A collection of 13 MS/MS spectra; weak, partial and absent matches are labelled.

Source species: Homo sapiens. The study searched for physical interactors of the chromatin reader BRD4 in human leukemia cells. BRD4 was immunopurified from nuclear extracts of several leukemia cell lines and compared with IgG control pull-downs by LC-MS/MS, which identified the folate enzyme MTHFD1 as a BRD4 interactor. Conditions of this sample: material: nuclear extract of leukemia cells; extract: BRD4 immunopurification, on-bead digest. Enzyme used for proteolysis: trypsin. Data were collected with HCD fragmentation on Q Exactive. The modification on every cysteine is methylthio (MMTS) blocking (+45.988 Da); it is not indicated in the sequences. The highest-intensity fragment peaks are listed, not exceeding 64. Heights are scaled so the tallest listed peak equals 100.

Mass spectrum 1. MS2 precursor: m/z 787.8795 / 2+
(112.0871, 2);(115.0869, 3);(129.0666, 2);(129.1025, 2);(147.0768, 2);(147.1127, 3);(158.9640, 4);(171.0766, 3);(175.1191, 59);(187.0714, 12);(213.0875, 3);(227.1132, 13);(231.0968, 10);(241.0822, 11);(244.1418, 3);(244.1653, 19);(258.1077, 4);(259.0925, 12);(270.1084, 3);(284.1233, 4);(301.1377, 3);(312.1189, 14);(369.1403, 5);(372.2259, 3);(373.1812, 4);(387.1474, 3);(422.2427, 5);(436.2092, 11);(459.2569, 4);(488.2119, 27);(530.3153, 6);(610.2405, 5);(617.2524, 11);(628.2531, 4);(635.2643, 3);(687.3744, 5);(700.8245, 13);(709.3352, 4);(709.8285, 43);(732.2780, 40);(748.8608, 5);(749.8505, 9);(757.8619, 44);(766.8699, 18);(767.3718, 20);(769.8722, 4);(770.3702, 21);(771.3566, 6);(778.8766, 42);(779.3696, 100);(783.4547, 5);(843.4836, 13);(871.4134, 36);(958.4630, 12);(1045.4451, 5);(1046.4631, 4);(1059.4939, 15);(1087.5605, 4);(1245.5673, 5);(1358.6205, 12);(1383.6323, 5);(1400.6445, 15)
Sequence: SREDEDALEQARR (99%)
Modified residues: none; Error: -0.0 ppm; Protein match: Bromodomain-containing protein 4 (BRD4, O60885); Protein's organism: Homo sapiens; Order taken from the database: S1-R2, A7-E9, Q10-R12
Peak annotations:
m/z 779.3696: prec-NH3 2+
m/z 175.1191: y1
m/z 778.8766: prec-H2O 2+
m/z 732.2780: b6
m/z 488.2119: b4
m/z 1400.6445: b12
m/z 700.8245: b12 2+
m/z 227.1132: b2-NH3
m/z 843.4836: y7
m/z 187.0714: int(DA)
m/z 617.2524: b5
m/z 530.3153: y4
m/z 422.2427: y7 2+
m/z 1383.6323: b12-NH3
m/z 1045.4451: b9
m/z 373.1812: b3
m/z 258.1077: int(EQ)
m/z 1087.5605: y9
m/z 244.1418: b2
m/z 112.0871: immonium R-NH3

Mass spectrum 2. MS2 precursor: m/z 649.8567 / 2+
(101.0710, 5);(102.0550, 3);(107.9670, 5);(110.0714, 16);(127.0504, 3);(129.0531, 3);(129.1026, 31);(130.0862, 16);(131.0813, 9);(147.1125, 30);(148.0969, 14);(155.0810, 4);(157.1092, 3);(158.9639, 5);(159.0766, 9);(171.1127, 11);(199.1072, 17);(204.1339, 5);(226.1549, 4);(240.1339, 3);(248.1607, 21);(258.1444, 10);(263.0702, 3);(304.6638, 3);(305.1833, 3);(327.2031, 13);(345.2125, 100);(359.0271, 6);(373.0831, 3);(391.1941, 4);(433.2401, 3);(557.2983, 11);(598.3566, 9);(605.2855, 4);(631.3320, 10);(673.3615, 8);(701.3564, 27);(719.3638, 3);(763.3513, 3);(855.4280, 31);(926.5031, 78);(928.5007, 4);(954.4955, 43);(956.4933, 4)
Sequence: RTIGSGEPGVPTK (90%)
Modified residues: none; Error: -0.1 ppm; Protein match: RNA-binding protein 26 (RBM26, Q5T8P6); Protein's organism: Homo sapiens; Order taken from the database: R1-E7, P8-G9
Peak annotations:
m/z 345.2125: y3
m/z 926.5031: a10
m/z 954.4955: b10
m/z 129.1026: y1-H2O
m/z 855.4280: b9
m/z 147.1125: y1
m/z 701.3564: b7
m/z 248.1607: y2
m/z 199.1072: int(PT)
m/z 130.0862: y1-NH3
m/z 327.2031: y3-H2O
m/z 171.1127: int(IG)
m/z 258.1444: int(IGS)
m/z 598.3566: y6
m/z 673.3615: a7
m/z 391.1941: b8-NH3 2+
m/z 155.0810: int(PG)
m/z 240.1339: int(IGS-H2O)
m/z 102.0550: immonium E

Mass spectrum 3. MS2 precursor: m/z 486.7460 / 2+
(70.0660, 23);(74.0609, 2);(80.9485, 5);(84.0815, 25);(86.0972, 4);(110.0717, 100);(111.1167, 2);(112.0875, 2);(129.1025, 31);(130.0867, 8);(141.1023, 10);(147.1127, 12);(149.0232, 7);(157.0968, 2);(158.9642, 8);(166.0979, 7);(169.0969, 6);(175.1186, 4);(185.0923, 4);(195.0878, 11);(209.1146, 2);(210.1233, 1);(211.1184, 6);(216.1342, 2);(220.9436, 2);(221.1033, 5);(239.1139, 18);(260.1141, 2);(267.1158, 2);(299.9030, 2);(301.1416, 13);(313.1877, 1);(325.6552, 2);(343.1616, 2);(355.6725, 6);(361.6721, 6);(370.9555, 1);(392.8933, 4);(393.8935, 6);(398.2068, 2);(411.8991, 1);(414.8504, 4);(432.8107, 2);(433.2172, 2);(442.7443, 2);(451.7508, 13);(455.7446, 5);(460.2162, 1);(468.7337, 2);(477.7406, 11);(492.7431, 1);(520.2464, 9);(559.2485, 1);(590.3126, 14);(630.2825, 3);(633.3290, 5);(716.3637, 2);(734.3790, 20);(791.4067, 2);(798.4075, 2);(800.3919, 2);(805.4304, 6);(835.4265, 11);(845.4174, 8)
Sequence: HTTNDRTK (98%)
Modified residues: none; Error: -1.0 ppm; Protein match: PHD finger protein 3 (PHF3, Q92576); Protein's organism: Homo sapiens; Order taken from the database: N4-T7
Peak annotations:
m/z 110.0717: immonium H
m/z 129.1025: y1-H2O
m/z 84.0815: immonium K-NH3
m/z 734.3790: y6
m/z 239.1139: b2
m/z 147.1127: y1
m/z 835.4265: y7
m/z 477.7406: prec-H2O 2+
m/z 130.0867: y1-NH3
m/z 211.1184: a2
m/z 633.3290: y5
m/z 221.1033: b2-H2O
m/z 716.3637: y6-H2O
m/z 74.0609: immonium T
m/z 112.0875: immonium R-NH3

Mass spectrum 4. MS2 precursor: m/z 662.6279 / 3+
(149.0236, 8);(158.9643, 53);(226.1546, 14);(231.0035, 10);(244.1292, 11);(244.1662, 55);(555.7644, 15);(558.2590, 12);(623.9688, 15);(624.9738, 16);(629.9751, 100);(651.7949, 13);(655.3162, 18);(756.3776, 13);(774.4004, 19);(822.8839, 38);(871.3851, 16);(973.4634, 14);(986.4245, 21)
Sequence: unassigned

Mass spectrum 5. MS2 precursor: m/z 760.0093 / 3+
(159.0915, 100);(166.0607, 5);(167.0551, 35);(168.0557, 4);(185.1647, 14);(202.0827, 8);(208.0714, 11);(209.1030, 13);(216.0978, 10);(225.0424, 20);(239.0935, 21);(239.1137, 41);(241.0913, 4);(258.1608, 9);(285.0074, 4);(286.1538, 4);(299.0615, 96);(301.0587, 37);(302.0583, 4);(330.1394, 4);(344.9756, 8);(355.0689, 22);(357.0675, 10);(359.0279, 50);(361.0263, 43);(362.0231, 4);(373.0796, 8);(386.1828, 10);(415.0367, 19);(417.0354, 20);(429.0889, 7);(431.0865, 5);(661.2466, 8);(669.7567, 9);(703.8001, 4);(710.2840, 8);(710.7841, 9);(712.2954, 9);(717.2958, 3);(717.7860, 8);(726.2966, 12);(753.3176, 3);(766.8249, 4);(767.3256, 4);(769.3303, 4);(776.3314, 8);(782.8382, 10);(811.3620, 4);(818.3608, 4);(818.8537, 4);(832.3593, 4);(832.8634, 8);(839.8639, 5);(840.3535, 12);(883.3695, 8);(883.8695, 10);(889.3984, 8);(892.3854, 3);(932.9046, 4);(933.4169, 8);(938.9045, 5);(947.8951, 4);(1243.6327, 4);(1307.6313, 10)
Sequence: no reliable match

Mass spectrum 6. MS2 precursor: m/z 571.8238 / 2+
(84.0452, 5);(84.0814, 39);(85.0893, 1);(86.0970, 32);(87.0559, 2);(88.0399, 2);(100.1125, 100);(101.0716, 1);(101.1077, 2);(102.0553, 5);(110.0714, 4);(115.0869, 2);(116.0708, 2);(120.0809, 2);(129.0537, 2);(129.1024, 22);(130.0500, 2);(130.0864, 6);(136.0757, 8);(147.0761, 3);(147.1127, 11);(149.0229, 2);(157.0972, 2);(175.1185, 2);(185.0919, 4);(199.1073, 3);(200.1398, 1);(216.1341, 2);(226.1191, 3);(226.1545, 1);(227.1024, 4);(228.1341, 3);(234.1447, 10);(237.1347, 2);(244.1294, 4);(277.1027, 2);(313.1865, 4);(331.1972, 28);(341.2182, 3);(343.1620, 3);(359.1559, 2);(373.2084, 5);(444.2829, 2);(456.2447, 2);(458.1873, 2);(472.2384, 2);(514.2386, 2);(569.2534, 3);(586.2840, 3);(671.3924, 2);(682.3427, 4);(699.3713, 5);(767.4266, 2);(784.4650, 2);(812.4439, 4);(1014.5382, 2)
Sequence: KDDINLLPSK (99%)
Modified residues: none; Error: -1.1 ppm; Protein match: Targeting protein for Xklp2 (TPX2, Q9ULW0); Protein's organism: Homo sapiens; Order taken from the database: none
Peak annotations:
m/z 84.0814: immonium K-NH3
m/z 86.0970: immonium L/I
m/z 331.1972: y3
m/z 129.1024: y1-H2O
m/z 147.1127: y1
m/z 234.1447: y2
m/z 130.0864: y1-NH3
m/z 699.3713: b6
m/z 227.1024: b2-NH3
m/z 812.4439: b7
m/z 313.1865: y3-H2O
m/z 682.3427: b6-NH3
m/z 244.1294: b2
m/z 343.1620: int(DIN)
m/z 226.1191: b2-H2O
m/z 569.2534: b5-NH3
m/z 341.2182: int(INL)
m/z 586.2840: b5
m/z 87.0559: immonium N
m/z 216.1341: a2
m/z 458.1873: int(DDIN)
m/z 101.1077: a1
m/z 444.2829: y4
m/z 359.1559: b3
m/z 1014.5382: y9
m/z 456.2447: int(DINL)
m/z 88.0399: immonium D
m/z 472.2384: b4

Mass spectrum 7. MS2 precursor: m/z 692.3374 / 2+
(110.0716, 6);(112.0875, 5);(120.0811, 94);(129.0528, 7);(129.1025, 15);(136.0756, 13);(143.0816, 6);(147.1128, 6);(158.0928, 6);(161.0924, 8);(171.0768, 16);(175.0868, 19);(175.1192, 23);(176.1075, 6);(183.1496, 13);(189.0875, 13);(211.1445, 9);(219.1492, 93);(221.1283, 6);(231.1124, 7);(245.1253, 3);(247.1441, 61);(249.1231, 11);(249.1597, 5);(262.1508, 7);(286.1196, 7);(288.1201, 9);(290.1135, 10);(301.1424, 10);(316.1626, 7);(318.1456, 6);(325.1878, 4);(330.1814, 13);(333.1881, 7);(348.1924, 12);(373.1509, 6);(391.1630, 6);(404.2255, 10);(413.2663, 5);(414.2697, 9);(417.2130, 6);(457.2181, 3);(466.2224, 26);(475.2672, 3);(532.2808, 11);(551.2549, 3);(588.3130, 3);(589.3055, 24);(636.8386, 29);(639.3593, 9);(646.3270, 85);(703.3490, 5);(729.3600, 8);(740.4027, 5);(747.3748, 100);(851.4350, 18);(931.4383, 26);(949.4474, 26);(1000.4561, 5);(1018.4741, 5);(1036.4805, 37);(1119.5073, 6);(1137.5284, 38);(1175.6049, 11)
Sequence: none found

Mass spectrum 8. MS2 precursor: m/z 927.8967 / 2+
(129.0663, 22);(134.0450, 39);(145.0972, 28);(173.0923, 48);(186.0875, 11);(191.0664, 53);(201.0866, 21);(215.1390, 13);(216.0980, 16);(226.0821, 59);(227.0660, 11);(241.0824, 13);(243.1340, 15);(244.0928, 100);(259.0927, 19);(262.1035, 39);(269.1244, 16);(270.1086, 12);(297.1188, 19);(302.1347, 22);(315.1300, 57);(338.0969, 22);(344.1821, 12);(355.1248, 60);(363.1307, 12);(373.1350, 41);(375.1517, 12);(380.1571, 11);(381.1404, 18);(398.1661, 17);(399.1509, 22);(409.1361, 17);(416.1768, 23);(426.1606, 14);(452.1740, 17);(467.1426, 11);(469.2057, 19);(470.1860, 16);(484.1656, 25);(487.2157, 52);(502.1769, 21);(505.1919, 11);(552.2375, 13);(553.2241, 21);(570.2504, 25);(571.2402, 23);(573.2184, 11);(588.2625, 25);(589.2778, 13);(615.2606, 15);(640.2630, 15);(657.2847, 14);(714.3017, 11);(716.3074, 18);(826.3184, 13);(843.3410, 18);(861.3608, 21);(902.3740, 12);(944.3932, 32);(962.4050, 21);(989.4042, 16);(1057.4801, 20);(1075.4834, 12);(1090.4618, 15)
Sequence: no confident match

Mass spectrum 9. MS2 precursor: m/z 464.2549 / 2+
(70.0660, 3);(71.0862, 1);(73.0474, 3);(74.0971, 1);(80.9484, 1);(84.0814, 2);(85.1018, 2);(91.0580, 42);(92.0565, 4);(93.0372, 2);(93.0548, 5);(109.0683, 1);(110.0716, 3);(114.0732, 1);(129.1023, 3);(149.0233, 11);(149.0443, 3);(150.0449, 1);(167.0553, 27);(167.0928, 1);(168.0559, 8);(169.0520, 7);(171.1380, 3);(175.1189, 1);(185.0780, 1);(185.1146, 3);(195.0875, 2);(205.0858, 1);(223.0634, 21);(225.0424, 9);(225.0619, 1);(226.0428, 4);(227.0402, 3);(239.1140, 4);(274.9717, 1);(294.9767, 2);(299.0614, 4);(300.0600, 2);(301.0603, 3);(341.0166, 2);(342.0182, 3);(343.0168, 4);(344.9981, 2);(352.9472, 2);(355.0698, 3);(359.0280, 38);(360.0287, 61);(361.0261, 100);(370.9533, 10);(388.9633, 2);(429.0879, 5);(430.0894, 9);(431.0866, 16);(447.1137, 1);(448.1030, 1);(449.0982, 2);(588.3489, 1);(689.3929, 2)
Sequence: unidentified

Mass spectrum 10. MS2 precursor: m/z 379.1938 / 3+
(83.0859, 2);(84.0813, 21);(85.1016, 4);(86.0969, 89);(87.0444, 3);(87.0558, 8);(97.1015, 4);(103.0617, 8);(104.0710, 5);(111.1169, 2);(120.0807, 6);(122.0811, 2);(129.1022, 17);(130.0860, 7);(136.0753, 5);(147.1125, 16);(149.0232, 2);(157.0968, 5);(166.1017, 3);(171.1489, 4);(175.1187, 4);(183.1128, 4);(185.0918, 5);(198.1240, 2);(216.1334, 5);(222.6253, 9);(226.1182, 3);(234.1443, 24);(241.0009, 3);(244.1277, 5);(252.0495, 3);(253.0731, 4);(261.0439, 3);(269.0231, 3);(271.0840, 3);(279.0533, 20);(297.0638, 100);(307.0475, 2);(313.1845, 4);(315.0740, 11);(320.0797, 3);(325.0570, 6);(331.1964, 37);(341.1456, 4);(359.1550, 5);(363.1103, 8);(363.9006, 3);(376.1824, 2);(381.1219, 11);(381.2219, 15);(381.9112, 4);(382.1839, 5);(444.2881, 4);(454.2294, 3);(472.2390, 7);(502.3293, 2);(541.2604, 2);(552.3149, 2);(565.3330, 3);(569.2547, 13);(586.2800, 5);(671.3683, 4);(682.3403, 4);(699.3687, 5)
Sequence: unknown

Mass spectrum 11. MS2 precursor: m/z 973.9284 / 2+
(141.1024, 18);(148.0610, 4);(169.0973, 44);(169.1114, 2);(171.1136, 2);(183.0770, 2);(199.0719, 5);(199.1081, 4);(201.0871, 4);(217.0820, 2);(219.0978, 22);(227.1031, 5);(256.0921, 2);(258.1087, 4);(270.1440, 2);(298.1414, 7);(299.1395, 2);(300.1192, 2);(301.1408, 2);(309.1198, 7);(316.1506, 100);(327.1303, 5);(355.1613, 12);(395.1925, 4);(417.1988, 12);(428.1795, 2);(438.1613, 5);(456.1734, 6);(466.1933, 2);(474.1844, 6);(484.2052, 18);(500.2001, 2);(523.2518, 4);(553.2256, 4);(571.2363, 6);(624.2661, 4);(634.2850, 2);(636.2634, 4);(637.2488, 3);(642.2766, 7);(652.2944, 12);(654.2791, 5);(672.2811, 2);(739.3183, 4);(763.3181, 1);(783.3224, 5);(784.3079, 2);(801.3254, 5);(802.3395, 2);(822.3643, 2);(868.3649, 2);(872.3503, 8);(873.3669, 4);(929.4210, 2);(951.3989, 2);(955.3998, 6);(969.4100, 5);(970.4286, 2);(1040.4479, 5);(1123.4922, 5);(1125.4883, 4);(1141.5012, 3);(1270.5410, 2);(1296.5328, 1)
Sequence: unidentified

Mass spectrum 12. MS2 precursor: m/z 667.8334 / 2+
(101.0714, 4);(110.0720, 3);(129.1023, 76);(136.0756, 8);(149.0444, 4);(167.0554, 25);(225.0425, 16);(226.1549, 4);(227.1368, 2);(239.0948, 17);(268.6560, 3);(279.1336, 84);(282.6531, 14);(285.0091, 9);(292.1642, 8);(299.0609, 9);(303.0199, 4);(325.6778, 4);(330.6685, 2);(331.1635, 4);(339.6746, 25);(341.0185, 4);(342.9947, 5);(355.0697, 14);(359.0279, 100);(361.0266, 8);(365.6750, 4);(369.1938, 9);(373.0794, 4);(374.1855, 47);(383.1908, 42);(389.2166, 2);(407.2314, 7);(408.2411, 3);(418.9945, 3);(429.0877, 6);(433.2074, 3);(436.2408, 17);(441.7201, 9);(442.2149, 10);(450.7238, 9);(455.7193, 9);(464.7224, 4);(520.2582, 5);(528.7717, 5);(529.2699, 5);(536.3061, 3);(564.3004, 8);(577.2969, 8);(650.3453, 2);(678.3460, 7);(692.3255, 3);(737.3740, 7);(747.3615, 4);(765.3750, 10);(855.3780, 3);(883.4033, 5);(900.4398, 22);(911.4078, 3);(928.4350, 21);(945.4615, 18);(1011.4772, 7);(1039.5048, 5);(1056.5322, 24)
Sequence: unidentified

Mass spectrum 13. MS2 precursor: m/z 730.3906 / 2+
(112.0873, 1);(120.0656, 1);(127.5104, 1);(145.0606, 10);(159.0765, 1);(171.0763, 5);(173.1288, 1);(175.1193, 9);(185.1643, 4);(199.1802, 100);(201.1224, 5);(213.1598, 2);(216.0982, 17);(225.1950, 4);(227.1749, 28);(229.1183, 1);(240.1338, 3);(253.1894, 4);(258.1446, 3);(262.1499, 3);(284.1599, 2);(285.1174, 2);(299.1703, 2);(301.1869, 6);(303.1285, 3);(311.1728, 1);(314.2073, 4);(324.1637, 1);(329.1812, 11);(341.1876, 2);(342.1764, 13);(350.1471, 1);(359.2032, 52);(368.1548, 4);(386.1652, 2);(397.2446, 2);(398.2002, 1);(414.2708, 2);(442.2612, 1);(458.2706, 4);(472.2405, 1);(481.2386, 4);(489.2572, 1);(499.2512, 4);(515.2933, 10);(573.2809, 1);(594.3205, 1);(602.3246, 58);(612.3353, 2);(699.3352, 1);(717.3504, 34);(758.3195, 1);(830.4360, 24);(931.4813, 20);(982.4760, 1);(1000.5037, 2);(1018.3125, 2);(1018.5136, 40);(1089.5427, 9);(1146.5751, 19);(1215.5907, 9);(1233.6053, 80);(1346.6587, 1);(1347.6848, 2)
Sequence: unassigned